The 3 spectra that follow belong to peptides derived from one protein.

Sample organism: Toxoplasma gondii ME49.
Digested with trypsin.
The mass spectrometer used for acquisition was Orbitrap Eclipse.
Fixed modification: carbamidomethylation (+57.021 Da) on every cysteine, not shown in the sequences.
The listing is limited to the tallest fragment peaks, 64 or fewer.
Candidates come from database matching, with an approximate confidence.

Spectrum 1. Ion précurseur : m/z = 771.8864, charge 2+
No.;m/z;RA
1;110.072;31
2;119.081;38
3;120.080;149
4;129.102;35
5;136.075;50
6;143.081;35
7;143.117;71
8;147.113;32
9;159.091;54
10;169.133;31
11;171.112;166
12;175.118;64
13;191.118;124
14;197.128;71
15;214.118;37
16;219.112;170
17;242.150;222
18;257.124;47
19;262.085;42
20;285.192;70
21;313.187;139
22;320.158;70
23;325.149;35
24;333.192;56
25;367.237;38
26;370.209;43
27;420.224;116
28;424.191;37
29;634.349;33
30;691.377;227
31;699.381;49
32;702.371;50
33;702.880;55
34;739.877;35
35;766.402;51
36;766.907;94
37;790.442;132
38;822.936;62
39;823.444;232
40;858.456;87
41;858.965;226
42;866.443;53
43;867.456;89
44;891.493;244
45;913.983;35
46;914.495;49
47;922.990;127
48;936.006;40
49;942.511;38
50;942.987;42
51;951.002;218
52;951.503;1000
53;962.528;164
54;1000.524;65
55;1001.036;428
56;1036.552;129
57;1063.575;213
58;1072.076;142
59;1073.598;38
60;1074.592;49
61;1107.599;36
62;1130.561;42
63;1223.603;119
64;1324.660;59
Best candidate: FATCTATVGTLSWK
Confidence in the match: firm, 99%
Other candidates: none
Annotated peaks: 120.080 Imm-F, 129.102 y1-H2O, 147.113 y1, 159.091 Imm-W, 191.118 a2, 219.112 b2, 320.158 b3, 333.192 y2, 420.224 y3, 634.349 y5, 691.377 y6, 790.442 y7, 891.493 y8, 962.528 y9, 1063.575 y10, 1223.603 y11, 1324.660 y12

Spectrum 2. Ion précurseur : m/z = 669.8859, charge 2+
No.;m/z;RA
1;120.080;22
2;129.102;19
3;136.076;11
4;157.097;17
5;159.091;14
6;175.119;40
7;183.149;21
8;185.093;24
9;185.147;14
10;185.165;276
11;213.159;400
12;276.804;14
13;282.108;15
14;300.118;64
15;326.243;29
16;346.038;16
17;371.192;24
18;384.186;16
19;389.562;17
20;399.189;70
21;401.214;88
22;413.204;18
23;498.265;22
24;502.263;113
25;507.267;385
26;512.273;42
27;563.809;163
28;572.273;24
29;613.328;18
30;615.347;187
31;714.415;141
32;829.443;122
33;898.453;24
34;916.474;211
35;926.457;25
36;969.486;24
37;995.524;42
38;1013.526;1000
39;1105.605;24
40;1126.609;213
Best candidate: LVLPSDVLTPER
Confidence in the match: firm, 99%
Other candidates: none
Annotated peaks: 157.097 int(PS-CO), 175.119 y1, 185.093 int(PS), 185.165 a2, 213.159 b2, 282.108 int(PSD-H2O), 300.118 int(PSD), 326.243 b3, 384.186 y3-NH3, 399.189 int(PSDV), 401.214 y3, 413.204 int(LPSD), 498.265 y9-H2O++, 502.263 y4, 507.267 y9++, 512.273 int(PSDVL), 563.809 y10++, 615.347 y5, 714.415 y6, 829.443 y7, 916.474 y8, 995.524 y9-H2O, 1013.526 y9, 1126.609 y10

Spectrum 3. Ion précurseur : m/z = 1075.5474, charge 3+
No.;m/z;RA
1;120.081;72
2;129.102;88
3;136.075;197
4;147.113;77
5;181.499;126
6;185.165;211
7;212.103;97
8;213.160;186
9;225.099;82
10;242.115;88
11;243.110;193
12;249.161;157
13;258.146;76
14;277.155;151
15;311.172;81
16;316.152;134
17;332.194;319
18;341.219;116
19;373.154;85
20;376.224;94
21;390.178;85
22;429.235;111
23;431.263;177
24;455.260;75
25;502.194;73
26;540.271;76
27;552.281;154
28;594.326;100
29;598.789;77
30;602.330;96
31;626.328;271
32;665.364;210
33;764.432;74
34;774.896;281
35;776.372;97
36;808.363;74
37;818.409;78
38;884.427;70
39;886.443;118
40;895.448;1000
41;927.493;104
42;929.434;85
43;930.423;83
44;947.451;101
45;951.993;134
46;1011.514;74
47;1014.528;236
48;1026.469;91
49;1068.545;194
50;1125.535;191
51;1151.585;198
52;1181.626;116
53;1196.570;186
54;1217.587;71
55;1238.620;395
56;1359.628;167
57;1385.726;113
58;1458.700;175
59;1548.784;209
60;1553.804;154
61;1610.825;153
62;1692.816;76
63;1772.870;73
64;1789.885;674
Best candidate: LVQNFESEVLYIPGSPNVSHSYVAYVGQK
Confidence in the match: firm, 99%
Other candidates: none
Annotated peaks: 120.081 Imm-F, 129.102 y1-H2O, 136.075 Imm-Y, 147.113 y1, 185.165 a2, 212.103 int(PN), 213.160 b2, 225.099 int(SH), 242.115 int(PGS), 243.110 int(QN), 249.161 int(LY-CO), 258.146 y2-NH3, 277.155 int(LY), 311.172 int(PNV), 316.152 int(SEV), 332.194 y3, 341.219 b3, 376.224 int(VLY), 390.178 int(QNF), 429.235 int(SEVL), 431.263 y4, 455.260 b4, 552.281 int(PGSPNV), 594.326 y5, 602.330 b5, 665.364 y6, 764.432 y7, 774.896 y14++, 818.409 b7, 886.443 y17-H2O++, 895.448 y17++, 927.493 y8, 929.434 b8-H2O, 930.423 b8-NH3, 947.451 b8, 951.993 y18++, 1014.528 y9, 1151.585 y10, 1238.620 y11, 1548.784 y14, 1772.870 y17-NH3, 1789.885 y17

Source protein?
Cysteine repeat modular protein B (TGRH88_015880, A0A7J6KC99).